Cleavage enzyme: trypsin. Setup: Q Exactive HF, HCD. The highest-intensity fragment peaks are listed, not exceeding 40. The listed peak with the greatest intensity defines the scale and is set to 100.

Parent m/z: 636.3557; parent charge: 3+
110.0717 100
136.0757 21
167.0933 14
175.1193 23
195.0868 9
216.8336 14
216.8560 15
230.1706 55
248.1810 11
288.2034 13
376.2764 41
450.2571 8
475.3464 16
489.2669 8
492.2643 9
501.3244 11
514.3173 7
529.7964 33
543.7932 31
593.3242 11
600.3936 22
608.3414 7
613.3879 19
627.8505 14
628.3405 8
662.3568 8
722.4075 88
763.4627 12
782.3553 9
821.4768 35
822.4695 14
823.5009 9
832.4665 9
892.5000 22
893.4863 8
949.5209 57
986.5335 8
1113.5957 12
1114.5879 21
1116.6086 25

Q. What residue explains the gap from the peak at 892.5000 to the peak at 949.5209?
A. Spacing 57.0209 -> glycine (G), residue mass 57.0215.

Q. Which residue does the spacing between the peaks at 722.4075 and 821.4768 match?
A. The match is valine (V): gap 99.0693, residue mass 99.0684.

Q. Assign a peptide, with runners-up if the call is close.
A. (tmt)-LSAVYEGHVSC(cam)VK(tmt) 0.99

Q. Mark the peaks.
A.
  376.2764 y1
  475.3464 y2
  722.4075 y4
  821.4768 y5
  501.3244 b3
  600.3936 b4
  763.4627 b5
  892.5000 b6
  949.5209 b7
  543.7932 b8++
  593.3242 b9++
  167.0933 internal GH-CO
  195.0868 internal GH
  110.0717 H immonium
  136.0757 Y immonium
  230.1706 intact tag